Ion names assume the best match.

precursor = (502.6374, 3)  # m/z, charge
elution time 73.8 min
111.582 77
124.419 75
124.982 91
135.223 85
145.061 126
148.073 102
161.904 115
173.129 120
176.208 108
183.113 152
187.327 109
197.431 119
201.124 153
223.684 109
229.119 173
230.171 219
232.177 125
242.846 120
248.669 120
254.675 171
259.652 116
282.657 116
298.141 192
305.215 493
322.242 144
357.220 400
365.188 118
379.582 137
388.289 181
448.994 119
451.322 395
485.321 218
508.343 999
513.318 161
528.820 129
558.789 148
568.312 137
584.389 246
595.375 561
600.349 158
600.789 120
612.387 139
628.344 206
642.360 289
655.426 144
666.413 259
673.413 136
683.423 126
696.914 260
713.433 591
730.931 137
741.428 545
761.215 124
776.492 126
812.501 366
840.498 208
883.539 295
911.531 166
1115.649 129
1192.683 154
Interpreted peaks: 451.322 -> y(1)+ | 508.343 -> y(2)+ | 254.675 -> y(2)++ | 595.375 -> y(3)+ | 666.413 -> y(4)+ | 696.914 -> y(11)++ | 229.119 -> b(2)+ | 642.360 -> b(6)+ | 741.428 -> b(7)+ | 840.498 -> b(8)+ | 911.531 -> b(9)+ | 298.141 -> b(3)-H2O+ | 568.312 -> b(5)-NH3+ | 201.124 -> a(2)+ | 713.433 -> a(7)+ | 812.501 -> a(8)+ | 883.539 -> a(9)+ | 305.215 -> intact tag
Interpretation: IDSIRGVVASGK[TMTpro]
Confidence: very strong
Mods: a TMTpro tag on K12
Formula: C59[13C]7H117N17[15N]2O20
Monoisotopic mass: 1504.8898 Da
Mass error: +0.4 ppm
Share of listed intensity explained: 51%
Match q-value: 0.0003
From protein: MAGUK p55 subfamily member 2 (Mpp2, Q9WV34)
Residues: 431-442
Organism: Mus musculus
Observed mass: 1504.890 Da

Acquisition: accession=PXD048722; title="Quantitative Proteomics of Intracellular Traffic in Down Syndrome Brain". Source organism: Mus musculus. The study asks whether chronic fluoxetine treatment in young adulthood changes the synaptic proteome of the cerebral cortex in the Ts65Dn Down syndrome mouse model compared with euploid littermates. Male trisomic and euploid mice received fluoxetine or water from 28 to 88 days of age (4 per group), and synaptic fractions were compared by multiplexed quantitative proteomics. For digestion, trypsin was used. The peptides were measured on Orbitrap Fusion.